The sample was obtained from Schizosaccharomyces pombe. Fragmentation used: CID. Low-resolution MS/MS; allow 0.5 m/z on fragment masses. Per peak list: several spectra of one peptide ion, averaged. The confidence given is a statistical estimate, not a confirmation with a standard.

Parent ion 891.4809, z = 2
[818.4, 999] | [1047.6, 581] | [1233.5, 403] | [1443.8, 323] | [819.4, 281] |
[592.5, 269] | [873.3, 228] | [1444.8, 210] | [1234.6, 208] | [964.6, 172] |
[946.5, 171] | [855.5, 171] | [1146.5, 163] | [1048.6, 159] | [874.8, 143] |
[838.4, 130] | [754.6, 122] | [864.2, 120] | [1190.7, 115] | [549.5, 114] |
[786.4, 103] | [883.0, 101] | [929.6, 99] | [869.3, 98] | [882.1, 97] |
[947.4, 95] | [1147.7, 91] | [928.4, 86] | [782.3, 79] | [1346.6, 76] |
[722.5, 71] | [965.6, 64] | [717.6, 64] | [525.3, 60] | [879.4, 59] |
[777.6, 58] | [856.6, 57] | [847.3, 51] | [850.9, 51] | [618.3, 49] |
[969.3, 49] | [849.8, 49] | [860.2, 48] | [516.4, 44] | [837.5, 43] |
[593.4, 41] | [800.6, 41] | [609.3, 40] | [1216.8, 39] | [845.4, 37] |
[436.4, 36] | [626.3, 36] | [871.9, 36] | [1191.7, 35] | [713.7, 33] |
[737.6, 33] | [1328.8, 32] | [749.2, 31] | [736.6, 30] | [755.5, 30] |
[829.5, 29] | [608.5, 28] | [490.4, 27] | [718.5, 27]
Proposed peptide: E[-18.0106]VKPISVTQPEGVNFR (confidence 0.99)
Modified residues: cyclisation to pyroglutamate on E1
Monoisotopic mass: 1780.9472 Da
Share of listed intensity explained: 62%
Bonds covered: 8 of 15
Source protein: Copper amine oxidase 1 (cao1, Q9P7F2)
Position in protein: 240-255
Taxon: Schizosaccharomyces pombe
Residues the ladder does not order: E1-V2, P4-I5, P10-E11, G12-R16
Assignments: 818.4 (y7+), 1047.6 (y9+), 1233.5 (y11+), 1443.8 (y13+), 819.4 (y7+ 13C), 592.5 (y5+), 1444.8 (y13+ 13C), 1234.6 (y11+ 13C), 964.6 (b9+), 946.5 (y8+), 1146.5 (y10+), 1048.6 (y9+ 13C), 1190.7 (b11+), 549.5 (b5+), 786.4 (y14++), 947.4 (y8+ 13C), 1147.7 (y10+ 13C), 965.6 (b9+ 13C), 717.6 (b7-H2O+), 593.4 (y5+ 13C), 1191.7 (b11+ 13C)